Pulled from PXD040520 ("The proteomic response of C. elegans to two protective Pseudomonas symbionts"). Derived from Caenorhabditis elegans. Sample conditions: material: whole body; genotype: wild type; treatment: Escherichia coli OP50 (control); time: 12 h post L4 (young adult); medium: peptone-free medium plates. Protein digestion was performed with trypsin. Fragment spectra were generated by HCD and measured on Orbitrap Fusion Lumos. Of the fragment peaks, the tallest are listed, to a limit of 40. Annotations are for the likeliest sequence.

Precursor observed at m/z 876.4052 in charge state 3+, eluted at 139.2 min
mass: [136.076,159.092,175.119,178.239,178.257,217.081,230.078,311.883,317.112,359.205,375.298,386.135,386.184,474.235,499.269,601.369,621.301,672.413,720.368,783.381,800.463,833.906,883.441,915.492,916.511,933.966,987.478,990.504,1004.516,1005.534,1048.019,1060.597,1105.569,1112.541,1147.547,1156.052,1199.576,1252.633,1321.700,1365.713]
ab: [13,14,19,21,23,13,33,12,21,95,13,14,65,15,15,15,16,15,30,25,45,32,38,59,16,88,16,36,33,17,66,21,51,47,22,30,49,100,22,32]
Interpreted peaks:
ion	m/z
y1 +R	175.119
y5	601.369
y7 +QA	800.463
y8 +D	915.492
y14²⁺	783.381
y15²⁺ +T	833.906
y16²⁺ +V	883.441
y17²⁺ +T	933.966
y18²⁺ +I	990.504
y19²⁺ +D	1048.019
y20²⁺ +E	1112.541
y21²⁺ +S	1156.052
y22²⁺ +S	1199.576
b2 +DN	230.078
b3 +S	317.112
y9-NH3²⁺	499.269
y21-NH3²⁺	1147.547
b4-H2O	386.135
internal SE	217.081
Best match: DNSSEDITVTGQTENVDQALEALR plus a sodium ion in place of a proton (+21.982 Da), site not determined
Match confidence: 90%
Neutral mass: 2626.194 Da